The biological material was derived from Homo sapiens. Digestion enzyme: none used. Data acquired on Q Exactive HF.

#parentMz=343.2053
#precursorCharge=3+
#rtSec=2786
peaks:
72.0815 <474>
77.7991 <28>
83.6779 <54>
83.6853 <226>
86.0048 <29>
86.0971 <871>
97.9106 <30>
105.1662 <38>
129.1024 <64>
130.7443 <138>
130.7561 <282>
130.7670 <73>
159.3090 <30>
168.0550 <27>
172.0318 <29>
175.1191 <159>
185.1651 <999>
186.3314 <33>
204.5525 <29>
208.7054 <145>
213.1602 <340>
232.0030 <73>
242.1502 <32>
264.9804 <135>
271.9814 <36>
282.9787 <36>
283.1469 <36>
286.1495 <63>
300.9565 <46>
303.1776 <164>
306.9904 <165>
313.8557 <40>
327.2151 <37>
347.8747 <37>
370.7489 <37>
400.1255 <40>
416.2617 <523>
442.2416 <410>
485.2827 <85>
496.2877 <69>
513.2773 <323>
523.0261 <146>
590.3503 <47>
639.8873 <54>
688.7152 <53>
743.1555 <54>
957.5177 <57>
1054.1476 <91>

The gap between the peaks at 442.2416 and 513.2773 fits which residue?
For a gap of 71.0357, the match is alanine (A), with residue mass 71.0371.

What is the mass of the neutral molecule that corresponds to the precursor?
In daltons, 1026.594, from (m/z − 1.00728) × 3.

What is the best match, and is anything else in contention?
GRLDAVLQR
Confidence: confident, 98%
Competing matches: none in contention

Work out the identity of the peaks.
185.17 int. VL-CO, 86.10 imm L/I, 416.26 y3, 72.08 imm V, 442.24 b4, 213.16 int. VL, 513.28 b5, 303.18 y2, 175.12 y1, 485.28 a5, 286.15 y2-NH3, 327.22 b3, 242.15 int. LQ

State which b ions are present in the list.
b3, b4 and b5.